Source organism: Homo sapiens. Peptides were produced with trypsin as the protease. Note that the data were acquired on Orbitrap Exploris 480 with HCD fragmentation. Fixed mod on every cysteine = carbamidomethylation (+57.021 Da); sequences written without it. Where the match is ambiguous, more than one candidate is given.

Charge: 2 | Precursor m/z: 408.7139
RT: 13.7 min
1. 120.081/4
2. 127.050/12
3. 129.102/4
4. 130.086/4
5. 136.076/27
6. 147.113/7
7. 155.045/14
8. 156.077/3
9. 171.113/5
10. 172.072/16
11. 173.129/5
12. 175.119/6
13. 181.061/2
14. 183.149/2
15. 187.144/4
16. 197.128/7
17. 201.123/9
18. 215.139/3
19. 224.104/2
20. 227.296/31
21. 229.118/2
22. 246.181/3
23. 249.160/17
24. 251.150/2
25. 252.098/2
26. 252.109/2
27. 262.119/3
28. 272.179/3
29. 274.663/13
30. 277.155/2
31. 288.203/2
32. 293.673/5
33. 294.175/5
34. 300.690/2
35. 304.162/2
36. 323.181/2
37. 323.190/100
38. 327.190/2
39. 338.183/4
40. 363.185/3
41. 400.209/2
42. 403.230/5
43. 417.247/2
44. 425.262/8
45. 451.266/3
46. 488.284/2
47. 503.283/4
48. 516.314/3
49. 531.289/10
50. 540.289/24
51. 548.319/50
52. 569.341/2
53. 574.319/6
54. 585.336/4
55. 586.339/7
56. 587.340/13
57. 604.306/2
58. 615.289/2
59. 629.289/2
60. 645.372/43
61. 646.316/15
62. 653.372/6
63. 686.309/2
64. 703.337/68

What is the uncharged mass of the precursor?
M = (m/z − 1.00728) × 2 = 815.413 Da.

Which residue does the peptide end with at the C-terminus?
The residue is glutamate (E).

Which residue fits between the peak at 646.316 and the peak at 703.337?
They sit 57.021 apart, and that matches glycine (G) (residue mass 57.021).

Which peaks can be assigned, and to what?
703.337 y6
646.316 y5
531.289 y4
171.113 b2
686.309 y6-NH3
304.162 y2
629.289 y5-NH3
417.247 y3

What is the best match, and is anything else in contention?
IGDNLRE, near certain

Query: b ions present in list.
b2.

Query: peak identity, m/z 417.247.
m/z 417.247, ion y3, the last 3 residues (LRE), charge 1+.

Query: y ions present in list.
y2, y3, y4, y5 and y6.